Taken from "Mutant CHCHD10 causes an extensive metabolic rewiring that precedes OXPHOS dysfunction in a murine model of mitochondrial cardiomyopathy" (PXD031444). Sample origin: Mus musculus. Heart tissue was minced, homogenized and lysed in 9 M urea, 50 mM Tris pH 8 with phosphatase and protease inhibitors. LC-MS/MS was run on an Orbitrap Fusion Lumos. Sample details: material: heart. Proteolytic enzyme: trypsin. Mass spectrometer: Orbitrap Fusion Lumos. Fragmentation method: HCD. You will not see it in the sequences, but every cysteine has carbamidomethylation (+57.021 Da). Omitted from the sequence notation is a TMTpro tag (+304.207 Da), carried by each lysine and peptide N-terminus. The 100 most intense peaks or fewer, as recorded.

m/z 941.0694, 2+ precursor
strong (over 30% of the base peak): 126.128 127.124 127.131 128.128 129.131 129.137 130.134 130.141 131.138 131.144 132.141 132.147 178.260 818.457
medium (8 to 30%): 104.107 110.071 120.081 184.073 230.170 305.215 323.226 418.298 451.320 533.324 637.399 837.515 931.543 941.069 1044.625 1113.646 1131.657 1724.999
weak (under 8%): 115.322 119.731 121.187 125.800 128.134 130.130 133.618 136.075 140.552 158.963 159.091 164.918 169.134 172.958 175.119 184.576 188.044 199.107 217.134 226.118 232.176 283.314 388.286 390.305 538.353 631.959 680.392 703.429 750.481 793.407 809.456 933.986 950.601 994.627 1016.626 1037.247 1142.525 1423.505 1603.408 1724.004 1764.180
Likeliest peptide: LDGLDLISIWK
ID confidence: 99%
Could also be: none close
Modified residues: only the fixed ones
Monoisotopic mass: 1880.1268 Da
Mass error: -1.4 ppm
Bonds covered: 9 of 10
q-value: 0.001
Assigned peaks:
m/z 126.128: reporter ion
m/z 127.124: reporter ion
m/z 127.131: reporter ion
m/z 128.128: reporter ion
m/z 128.134: reporter ion
m/z 129.131: reporter ion
m/z 129.137: reporter ion
m/z 130.130: reporter ion
m/z 130.134: reporter ion
m/z 130.141: reporter ion
m/z 131.138: reporter ion
m/z 131.144: reporter ion
m/z 132.141: reporter ion
m/z 132.147: reporter ion
m/z 159.091: immonium W
m/z 305.215: cleaved tag
m/z 390.305: a1+
m/z 418.298: b1+
m/z 451.320: y1+
m/z 533.324: b2+
m/z 637.399: y2+
m/z 703.429: b4+
m/z 750.481: y3+
m/z 818.457: b5+
m/z 837.515: y4+
m/z 931.543: b6+
m/z 941.069: precursor++
m/z 950.601: y5+
m/z 1016.626: a7+
m/z 1044.625: b7+
m/z 1113.646: b8-H2O+
m/z 1131.657: b8+